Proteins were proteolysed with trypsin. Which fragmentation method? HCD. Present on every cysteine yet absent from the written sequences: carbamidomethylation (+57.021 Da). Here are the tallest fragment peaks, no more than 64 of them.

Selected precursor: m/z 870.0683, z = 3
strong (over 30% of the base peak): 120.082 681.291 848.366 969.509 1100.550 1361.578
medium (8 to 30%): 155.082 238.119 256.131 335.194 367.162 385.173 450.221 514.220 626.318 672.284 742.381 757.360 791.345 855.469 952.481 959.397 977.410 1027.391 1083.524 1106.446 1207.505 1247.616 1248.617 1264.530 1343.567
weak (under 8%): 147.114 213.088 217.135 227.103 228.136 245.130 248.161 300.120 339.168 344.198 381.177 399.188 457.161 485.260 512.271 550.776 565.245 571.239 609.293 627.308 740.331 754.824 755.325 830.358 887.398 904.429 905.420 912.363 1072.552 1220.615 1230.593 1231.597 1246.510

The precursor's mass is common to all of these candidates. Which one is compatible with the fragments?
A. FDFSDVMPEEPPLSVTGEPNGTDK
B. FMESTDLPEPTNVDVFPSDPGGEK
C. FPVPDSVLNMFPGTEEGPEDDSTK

FPVPDSVLNMFPGTEEGPEDDSTK, listed as C.

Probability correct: 99%
Peaks accounted for: 120.082 = imm. F, 147.114 = y(1), 155.082 = internal PG, 213.088 = internal PD, 217.135 = a(2), 227.103 = internal PE, 228.136 = internal LN, 238.119 = internal PGT-H2O, 245.130 = b(2), 248.161 = y(2), 256.131 = internal PGT, 300.120 = internal PDS, 335.194 = y(3), 344.198 = b(3), 385.173 = internal PGTE, 399.188 = internal VPDS, 450.221 = y(4), 457.161 = internal PEDD, 512.271 = internal PDSVL, 514.220 = internal PGTEE, 565.245 = y(5), 571.239 = internal PGTEEG, 626.318 = internal PDSVLN, 672.284 = y(13)-H2O^2+, 681.291 = y(13)^2+, 742.381 = b(7), 754.824 = y(14)^2+, 755.325 = y(14)^2+ iso1, 791.345 = y(7), 830.358 = y(8)-H2O, 848.366 = y(8), 855.469 = b(8), 952.481 = b(9)-NH3, 959.397 = y(9)-H2O, 969.509 = b(9), 977.410 = y(9), 1072.552 = a(10), 1083.524 = b(10)-NH3, 1100.550 = b(10), 1106.446 = y(10), 1207.505 = y(11), 1230.593 = b(11)-NH3, 1231.597 = b(11)-NH3 iso1, 1246.510 = y(12)-H2O, 1247.616 = b(11), 1248.617 = b(11) iso1, 1264.530 = y(12), 1343.567 = y(13)-H2O, 1361.578 = y(13)